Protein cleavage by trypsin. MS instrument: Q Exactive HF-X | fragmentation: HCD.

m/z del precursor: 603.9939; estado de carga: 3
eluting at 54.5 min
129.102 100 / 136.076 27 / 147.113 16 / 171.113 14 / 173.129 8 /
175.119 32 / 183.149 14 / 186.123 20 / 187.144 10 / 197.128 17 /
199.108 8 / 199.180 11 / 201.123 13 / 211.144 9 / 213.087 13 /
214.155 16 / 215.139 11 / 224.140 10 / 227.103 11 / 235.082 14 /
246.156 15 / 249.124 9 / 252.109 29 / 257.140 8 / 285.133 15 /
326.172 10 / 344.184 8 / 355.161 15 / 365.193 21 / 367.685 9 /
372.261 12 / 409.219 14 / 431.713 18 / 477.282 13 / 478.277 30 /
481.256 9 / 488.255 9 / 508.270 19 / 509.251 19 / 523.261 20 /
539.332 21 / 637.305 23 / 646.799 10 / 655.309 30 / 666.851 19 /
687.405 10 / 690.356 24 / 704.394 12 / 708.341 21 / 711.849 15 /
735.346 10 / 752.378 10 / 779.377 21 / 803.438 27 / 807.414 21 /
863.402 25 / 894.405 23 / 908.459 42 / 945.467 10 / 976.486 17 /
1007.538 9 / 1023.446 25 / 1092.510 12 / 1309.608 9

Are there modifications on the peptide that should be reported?
No, there is none to report.

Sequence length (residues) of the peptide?
Length: 16 residues.

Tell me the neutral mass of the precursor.
1808.960 Da [(m/z − 1.00728) × 3].

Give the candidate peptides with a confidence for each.
NHLLPDIVTCVQSSRK [99%]

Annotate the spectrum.
mz,ion
129.102,y1-H2O
147.113,y1
235.082,b2-NH3
252.109,b2
326.172,internal LPD
365.193,b3
477.282,y4
478.277,b4
666.851,y12(2+)
690.356,b6
803.438,b7
807.414,y7
908.459,y8
1007.538,y9
Probably mixed in: QLFHPEQLITGKEDAANNYAR (4+, m/z 604.56): y1 175.119, y2 246.156, y3 409.219, y4 523.261, y5 637.305, y6 708.341, y7 779.377, y8 894.405, y9 1023.446, y12 1309.608